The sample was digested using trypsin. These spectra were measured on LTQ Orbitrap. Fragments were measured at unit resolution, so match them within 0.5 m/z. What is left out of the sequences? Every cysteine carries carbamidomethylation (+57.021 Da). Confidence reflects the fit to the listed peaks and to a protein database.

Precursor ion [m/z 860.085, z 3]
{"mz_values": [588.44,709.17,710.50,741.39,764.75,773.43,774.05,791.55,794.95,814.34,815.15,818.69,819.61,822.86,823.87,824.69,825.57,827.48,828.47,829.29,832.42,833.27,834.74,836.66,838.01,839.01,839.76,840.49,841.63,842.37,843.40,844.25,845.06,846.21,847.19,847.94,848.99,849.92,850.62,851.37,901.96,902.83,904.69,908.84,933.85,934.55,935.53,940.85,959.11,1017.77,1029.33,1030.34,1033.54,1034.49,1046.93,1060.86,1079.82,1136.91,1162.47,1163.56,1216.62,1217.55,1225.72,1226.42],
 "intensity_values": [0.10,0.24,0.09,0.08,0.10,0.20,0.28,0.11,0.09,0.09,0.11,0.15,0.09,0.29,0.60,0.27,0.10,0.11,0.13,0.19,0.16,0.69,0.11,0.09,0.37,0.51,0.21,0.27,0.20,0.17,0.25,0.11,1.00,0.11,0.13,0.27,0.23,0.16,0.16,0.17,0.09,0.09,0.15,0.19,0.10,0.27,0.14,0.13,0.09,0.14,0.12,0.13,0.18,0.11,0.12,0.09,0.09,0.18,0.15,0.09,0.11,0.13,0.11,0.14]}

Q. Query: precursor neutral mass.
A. By the relation M = (m/z − 1.00728) × 3, M is 2577.233 Da.

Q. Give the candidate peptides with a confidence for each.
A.
  KAYWQVHM[Oxidation]DQLEVGNELTLCK, probability 0.99

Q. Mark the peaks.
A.
* 588.44 = b9²⁺
* 709.17 = b11²⁺
* 773.43 = b12²⁺
* 822.86 = b13²⁺
* 833.27 = y14²⁺
* 851.37 = b14²⁺
* 901.96 = y15²⁺
* 934.55 = y8
* 935.53 = y8 M+1
* 1033.54 = y9
* 1034.49 = y9 M+1
* 1162.47 = y10
* 1163.56 = y10 M+1
* 1216.62 = b20²⁺ or y20-H2O²⁺
* 1225.72 = y20²⁺

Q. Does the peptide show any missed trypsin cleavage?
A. Missed sites: 1, after K1.